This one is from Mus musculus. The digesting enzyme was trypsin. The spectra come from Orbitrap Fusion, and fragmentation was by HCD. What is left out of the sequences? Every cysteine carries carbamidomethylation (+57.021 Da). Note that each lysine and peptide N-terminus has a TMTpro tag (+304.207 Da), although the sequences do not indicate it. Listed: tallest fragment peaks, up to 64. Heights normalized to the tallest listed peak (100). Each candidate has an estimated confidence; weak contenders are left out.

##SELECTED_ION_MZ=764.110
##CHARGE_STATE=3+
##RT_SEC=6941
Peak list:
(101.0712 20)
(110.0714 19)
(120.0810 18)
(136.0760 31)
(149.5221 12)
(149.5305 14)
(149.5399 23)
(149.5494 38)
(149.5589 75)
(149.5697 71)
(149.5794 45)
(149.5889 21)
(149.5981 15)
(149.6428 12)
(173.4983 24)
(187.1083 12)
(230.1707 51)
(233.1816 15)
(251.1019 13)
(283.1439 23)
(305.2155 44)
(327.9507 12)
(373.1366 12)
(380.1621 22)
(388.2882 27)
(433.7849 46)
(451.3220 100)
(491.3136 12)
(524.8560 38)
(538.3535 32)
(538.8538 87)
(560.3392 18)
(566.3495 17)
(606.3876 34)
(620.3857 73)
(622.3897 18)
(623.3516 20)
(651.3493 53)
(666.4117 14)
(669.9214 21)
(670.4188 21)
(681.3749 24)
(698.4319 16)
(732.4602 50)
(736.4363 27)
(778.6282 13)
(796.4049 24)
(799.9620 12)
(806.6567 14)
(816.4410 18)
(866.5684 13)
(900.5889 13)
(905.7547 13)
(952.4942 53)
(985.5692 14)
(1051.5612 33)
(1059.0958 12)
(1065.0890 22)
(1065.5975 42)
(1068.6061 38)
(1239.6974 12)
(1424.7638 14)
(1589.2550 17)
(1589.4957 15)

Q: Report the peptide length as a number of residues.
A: Number of residues: 12.

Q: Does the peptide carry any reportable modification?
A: No, nothing to report.

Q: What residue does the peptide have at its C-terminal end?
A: Lysine, written K.

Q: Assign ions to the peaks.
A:
451.3220 y1 +K
566.3495 y2 +D
681.3749 y3 +D
796.4049 y4 +D
952.4942 y6 +GV
1051.5612 y7 +V
1424.7638 y10 +PLY
866.5684 b2 +KE
433.7849 b2 2+
538.8538 b4 2+ +PL
620.3857 b5 2+ +Y
669.9214 b6 2+ +V
698.4319 b7 2+ +G
136.0760 Imm-Y
305.2155 whole tag
670.4188 b6 2+ M+1

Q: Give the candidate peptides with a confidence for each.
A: {"KEPLYVGVDDDK": "99%"}

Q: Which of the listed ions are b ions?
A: b2, b4, b5, b6 and b7.